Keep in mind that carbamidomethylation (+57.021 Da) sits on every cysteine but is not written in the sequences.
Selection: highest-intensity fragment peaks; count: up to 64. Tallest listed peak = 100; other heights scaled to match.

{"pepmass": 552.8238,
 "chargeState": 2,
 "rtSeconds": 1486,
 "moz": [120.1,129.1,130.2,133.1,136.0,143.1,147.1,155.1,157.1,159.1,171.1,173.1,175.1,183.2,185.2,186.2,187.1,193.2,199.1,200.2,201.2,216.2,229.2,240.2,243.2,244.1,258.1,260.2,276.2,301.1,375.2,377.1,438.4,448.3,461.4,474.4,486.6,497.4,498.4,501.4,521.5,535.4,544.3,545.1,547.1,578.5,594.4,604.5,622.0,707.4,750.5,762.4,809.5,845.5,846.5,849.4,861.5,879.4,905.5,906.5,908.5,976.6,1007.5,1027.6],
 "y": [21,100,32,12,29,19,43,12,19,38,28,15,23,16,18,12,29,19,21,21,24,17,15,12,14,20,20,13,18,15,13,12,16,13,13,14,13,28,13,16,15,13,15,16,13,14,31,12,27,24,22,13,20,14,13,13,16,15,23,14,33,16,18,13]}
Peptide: KAFQELQLK
Match confidence: 0.95
Next best: n/a
Elemental formula: C51H85N13O14; Mass error: -0.8 ppm; Explained intensity: 24%; Cleavages seen: 5 of 8; From protein: Prefoldin subunit 1 (A0A913WUX3); Protein positions: 11-19; Observed mass: 1103.633 Da; Order not shown by the fragments: F3-E5, L6-Q7
Assignments: y1 = 147.1; y2 = 260.2; y4 = 501.4; y7 = 905.5; y8 = 976.6; b5 = 604.5; b7 = 845.5; y1-H2O = 129.1; y2-NH3 = 243.2; b2-NH3 = 183.2; immonium F = 120.1; y7+i = 906.5

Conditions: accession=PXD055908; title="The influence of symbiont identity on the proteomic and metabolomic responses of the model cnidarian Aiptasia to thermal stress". Sample: Exaiptasia diaphana. The sample: material: host tissue fraction (symbionts removed). Digestion of the proteins employed trypsin. Spectra from Orbitrap Fusion Lumos, fragmentation method HCD. Fragment m/z values are accurate only to about 0.5.